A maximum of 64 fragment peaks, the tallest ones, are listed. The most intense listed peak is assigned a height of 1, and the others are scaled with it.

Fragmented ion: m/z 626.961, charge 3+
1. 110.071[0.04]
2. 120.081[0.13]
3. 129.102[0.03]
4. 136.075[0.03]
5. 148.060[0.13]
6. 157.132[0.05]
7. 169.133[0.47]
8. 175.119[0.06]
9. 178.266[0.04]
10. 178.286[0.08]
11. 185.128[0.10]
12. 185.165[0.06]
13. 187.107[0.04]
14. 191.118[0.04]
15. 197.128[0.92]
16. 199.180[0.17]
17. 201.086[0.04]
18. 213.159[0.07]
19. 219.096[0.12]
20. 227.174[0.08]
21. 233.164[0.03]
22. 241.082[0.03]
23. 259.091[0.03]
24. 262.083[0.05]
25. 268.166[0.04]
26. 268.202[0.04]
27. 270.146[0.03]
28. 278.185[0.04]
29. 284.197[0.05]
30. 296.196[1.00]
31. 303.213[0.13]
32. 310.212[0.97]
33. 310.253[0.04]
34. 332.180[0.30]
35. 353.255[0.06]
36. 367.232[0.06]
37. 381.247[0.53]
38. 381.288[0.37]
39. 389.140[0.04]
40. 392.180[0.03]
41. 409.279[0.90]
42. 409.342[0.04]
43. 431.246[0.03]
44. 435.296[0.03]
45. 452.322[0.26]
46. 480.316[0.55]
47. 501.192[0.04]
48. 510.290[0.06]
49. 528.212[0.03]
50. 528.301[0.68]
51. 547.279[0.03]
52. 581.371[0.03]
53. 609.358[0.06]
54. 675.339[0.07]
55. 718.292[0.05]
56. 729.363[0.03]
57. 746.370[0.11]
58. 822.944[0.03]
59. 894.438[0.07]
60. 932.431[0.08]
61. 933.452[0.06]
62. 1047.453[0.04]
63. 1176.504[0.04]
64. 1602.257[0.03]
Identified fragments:
199.180	a2+
303.213	y2+
120.081	imm. F
746.370	y7+
227.174	b2+
932.431	y9+
675.339	y6+
175.119	y1+
1047.453	y10+
1176.504	y11+
547.279	y4+
729.363	y7-NH3+
Possible sequences:
  LLFAEEEDGEAGAEDKR, 90%
PTMs: none
Molecular formula: C79H123N21O32
Theoretical neutral mass: 1877.8643 Da
Matched intensity: 10%
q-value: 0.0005
Protein match: Neurosecretory protein VGF (VGF, O15240)
Protein positions: 403-419
Protein's organism: Homo sapiens
Observed mass: 1877.861 Da
Cleavage: one end was not made by the enzyme

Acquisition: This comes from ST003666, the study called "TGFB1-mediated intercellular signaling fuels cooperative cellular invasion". Sample species: Homo sapiens. The study asks how leader and follower cell subpopulations, isolated from a collectively invading cancer cell population by image-guided selection (SaGA), communicate during cooperative invasion. Conditioned media from the two subpopulations were compared by label-free proteomics to define differences in their secreted proteins. The sample: material: conditioned medium; strain: leader subpopulation. Enzyme used for proteolysis: trypsin. The measurements used Thermo Orbitrap Fusion Lumos Tribrid as the mass spectrometer and HCD for fragmentation.